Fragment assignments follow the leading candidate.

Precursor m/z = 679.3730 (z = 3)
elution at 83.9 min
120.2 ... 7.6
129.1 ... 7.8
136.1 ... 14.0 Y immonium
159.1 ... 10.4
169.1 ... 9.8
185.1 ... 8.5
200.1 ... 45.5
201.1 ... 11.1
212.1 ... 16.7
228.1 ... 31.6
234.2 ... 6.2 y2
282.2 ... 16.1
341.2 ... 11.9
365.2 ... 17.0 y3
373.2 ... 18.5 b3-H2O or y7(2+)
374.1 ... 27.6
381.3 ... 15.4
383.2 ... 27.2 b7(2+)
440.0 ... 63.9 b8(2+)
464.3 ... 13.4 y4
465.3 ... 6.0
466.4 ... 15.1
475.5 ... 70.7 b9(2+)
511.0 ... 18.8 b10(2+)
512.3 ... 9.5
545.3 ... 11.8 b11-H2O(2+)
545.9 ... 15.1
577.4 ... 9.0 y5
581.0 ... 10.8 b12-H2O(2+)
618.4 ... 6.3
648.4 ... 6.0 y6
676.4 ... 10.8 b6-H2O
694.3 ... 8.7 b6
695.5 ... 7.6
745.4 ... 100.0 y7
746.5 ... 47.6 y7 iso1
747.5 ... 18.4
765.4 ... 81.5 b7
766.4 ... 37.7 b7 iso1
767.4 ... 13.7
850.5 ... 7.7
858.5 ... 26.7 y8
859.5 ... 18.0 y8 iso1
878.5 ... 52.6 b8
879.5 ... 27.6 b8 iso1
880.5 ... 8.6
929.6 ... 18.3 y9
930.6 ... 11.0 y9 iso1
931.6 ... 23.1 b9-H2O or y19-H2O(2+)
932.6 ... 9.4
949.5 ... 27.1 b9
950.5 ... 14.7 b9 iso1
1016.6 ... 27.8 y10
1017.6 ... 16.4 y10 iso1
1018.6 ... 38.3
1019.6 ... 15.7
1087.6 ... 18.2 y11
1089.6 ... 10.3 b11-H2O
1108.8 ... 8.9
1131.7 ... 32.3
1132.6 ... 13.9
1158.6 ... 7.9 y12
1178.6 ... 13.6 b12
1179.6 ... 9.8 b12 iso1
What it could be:
1. RYAICSALAASALPALVMSK (prob. 0.99)
Chemical formula: C90H154N24O25S2 | Cleavages seen: 13 of 19 | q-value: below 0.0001 | Protein's organism: Mus musculus | Residues whose order the peaks leave open: R1-S6, S19-K20

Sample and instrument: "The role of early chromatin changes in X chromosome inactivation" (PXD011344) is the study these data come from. Species of origin: Mus musculus. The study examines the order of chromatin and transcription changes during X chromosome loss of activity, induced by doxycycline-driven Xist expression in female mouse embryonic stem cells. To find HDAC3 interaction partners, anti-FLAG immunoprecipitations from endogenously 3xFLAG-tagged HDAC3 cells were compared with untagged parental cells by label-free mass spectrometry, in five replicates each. Experimental condition: strain: TX1072 female embryonic stem cell line or derived clone; material: embryonic stem cell nuclear extract; extract: anti-FLAG immunoprecipitation, on-bead digest. The sample was digested using trypsin. Instrument = Orbitrap Fusion; fragmentation = HCD. Low-resolution MS/MS; allow 0.5 m/z on fragment masses.